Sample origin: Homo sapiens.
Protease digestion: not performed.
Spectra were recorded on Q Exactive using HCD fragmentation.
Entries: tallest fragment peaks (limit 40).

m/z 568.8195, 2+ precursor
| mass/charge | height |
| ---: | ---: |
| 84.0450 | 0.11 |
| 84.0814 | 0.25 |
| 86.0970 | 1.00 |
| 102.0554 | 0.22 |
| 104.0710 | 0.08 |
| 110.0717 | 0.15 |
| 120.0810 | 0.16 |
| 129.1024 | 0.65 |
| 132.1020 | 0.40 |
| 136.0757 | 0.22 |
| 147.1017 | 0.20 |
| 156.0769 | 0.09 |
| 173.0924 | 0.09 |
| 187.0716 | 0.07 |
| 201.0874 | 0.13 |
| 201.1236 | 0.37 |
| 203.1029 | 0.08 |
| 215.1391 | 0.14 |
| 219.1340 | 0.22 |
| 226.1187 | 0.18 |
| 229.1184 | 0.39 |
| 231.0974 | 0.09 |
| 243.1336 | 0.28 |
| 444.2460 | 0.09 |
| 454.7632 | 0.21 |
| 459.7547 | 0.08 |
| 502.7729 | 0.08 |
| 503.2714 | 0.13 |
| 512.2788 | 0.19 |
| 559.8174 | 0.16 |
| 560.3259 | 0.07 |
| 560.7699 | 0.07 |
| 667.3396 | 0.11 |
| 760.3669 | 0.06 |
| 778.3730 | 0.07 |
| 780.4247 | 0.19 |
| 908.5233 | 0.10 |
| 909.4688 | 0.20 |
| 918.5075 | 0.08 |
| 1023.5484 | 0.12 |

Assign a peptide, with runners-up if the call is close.
#1 LDKIRYESL | confident, 99%

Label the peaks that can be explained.
imm. L/I 86.10 | y1 132.10 | b2 229.12 | a2 201.12 | imm. K-NH3 84.08 | imm. Y 136.08 | imm. E 102.06 | y2 219.13 | y7 2+ 454.76 | y8 2+ 512.28 | y6 780.42 | precursor-H2O 2+ 559.82 | b8 2+ 503.27 | y8 1023.55 | imm. E-H2O 84.05 | y5 667.34 | y7 908.52 | b7 2+ 459.75 | b7 918.51

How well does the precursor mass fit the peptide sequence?
The m/z should be 568.8191 in theory, so the error is +0.6 ppm.

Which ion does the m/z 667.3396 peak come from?
What appears at m/z 667.3396 is y5, namely the last 5 residues (RYESL), charge 1+.

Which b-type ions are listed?
b2, b7 and b8.

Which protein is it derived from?
Heat shock protein HSP 90-alpha (HSP90AA1, P07900), residues 56 to 64; the same sequence is also encoded elsewhere (other genes: 4).